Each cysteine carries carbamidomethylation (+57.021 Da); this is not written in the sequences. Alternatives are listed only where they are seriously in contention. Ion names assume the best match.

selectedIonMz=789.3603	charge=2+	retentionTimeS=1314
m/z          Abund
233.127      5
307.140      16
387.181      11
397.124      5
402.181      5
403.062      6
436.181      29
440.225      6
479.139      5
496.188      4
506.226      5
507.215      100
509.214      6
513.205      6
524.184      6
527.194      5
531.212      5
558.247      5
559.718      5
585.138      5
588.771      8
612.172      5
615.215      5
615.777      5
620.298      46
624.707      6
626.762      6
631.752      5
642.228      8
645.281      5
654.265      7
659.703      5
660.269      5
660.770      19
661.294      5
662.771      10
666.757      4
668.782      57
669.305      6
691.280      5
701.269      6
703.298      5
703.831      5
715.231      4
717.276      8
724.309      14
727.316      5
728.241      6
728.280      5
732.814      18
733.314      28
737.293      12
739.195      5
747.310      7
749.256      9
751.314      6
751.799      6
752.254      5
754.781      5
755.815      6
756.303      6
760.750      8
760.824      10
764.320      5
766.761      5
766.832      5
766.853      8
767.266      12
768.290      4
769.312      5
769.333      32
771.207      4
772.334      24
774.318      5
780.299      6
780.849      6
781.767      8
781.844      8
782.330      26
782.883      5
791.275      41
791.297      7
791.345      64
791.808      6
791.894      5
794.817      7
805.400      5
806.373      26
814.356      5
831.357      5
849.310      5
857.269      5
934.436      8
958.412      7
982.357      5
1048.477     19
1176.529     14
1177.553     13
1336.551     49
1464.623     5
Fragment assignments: y2 +CK (307.140); y3 +E (436.181); y4 +A (507.215); y5 +L (620.298); y6 +W (806.373); y7 +Q (934.436); y8 +N (1048.477); y9 +Q (1176.529); y9^2+ (588.771); y10 +C (1336.551); y10^2+ (668.782); y11 +Q (1464.623); y11^2+ (732.814); b3 +IQC (402.181); b6 +QNQ (772.334); b7 +W (958.412); y10-17^2+ (660.269); y11-17^2+ (724.309); b4-17 (513.205); precursor-17^2+ (780.849); y11^2+ M+1 (733.314)
Potential peptides:
#1 IQCQNQWLAECK (confidence 99%)
Modifications: only the fixed ones
Elemental formula: C66H104N20O21S2
Monoisotopic mass: 1576.7126 Da
Explained intensity: 44%
Cleavages seen: 10 of 11
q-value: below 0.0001
Neutral mass: 1576.706 Da

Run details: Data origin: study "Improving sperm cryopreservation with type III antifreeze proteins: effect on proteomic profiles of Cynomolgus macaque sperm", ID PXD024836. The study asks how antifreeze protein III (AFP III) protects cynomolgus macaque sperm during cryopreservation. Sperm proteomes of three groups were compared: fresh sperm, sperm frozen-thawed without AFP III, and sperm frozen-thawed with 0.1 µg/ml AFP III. Experimental condition: organism: Macaca fascicularis; material: sperm. Protein digestion was performed with trypsin. Acquired on timsTOF Pro.